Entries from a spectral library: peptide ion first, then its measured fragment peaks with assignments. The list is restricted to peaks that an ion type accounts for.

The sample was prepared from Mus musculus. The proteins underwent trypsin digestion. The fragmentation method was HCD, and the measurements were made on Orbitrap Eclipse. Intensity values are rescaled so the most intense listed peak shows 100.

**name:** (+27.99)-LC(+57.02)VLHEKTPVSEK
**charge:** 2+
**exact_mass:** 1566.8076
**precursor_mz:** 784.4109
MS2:
#1 110.071 -- 22 <imm. H>
#2 129.102 -- 31 <y1-H2O>
#3 130.086 -- 13 <y1-NH3>
#4 133.043 -- 10 <imm. C(cam)>
#5 147.112 -- 29 <y1>
#6 169.133 -- 15 <int PV-CO>
#7 197.128 -- 9 <int PV>
#8 251.150 -- 8 <int LH>
#9 258.145 -- 19 <y2-H2O>
#10 267.108 -- 12 <int HE>
#11 274.122 -- 10 <a2>
#12 276.157 -- 14 <y2>
#13 302.117 -- 100 <b2>
#14 363.188 -- 57 <y3>
#15 395.202 -- 10 <int HEK>
#16 401.186 -- 68 <b3>
#17 413.204 -- 8 <int PVSE>
#18 496.255 -- 12 <b4-H2O>
#19 514.267 -- 20 <b4>
#20 527.780 -- 48 <y9++>
#21 541.298 -- 9 <y5-H2O>
#22 559.309 -- 75 <y5>
#23 584.323 -- 26 <y10++>
#24 623.332 -- 7 <a5>
#25 633.858 -- 9 <y11++>
#26 642.345 -- 9 <y6-H2O>
#27 651.328 -- 34 <b5>
#28 660.356 -- 30 <y6>
#29 702.350 -- 7 <b12-H2O++>
#30 711.360 -- 9 <b12++>
#31 752.378 -- 7 <a6>
#32 775.406 -- 51 <prec-H2O++>
#33 780.372 -- 36 <b6>
#34 788.450 -- 28 <y7>
#35 908.463 -- 28 <b7>
#36 917.495 -- 43 <y8>
#37 991.503 -- 12 <b8-H2O>
#38 1009.512 -- 25 <b8>
#39 1036.537 -- 10 <y9-H2O>
#40 1054.551 -- 64 <y9>
#41 1167.632 -- 26 <y10>
#42 1177.633 -- 6 <a10>
#43 1205.635 -- 21 <b10>
Certainty: 90%